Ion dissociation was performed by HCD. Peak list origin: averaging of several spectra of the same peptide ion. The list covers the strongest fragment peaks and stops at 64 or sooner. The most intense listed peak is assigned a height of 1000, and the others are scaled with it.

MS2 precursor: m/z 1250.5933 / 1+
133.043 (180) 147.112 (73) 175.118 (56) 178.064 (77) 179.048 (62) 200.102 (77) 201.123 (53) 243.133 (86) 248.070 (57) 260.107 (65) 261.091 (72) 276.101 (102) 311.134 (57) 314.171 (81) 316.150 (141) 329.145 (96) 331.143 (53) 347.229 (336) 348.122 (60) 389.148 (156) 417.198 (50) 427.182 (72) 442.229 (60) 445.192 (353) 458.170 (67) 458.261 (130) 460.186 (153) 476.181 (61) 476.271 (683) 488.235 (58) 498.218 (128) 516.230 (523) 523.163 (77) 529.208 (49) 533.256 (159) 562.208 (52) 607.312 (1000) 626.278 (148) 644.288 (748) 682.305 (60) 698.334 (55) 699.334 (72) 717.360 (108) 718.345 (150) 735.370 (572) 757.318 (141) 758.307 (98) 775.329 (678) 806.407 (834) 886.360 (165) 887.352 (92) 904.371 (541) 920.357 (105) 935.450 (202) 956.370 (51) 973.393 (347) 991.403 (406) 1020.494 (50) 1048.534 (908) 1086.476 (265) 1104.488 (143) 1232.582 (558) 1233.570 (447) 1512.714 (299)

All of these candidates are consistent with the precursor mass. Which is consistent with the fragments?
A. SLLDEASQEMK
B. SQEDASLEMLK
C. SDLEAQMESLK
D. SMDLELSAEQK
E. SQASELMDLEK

SDLEAQMESLK, choice C.

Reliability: near certain
Assignments: 607.312 [y5]; 1048.534 [y9]; 806.407 [y7]; 644.288 [b6]; 476.271 [y4]; 775.329 [b7]; 735.370 [y6]; 1232.582 [prec-H2O]; 904.371 [b8]; 516.230 [b5]; 1233.570 [prec-NH3]; 991.403 [b9]; 445.192 [b4]; 973.393 [b9-H2O]; 347.229 [y3]; 1086.476 [b10-H2O]; 935.450 [y8]; 886.360 [b8-H2O]; 389.148 [internal QME]; 460.186 [internal EAQM]; 718.345 [y6-NH3]; 626.278 [b6-H2O]; 1104.488 [b10]; 316.150 [b3]; 757.318 [b7-H2O]; 458.261 [y4-H2O]; 498.218 [b5-H2O]; 717.360 [y6-H2O]; 758.307 [b7-NH3]; 329.145 [internal EAQ]; 887.352 [b8-NH3]; 243.133 [internal LE]; 314.171 [internal LEA]; 200.102 [internal AQ]; 147.112 [y1]; 261.091 [internal ME]; 260.107 [internal QM]; 476.181 [internal QMES]; 348.122 [internal MES]; 442.229 [internal LEAQ]; 488.235 [a5]; 311.134 [internal EAQ-H2O]; 201.123 [internal SL]; 331.143 [internal AQM]; 417.198 [a4]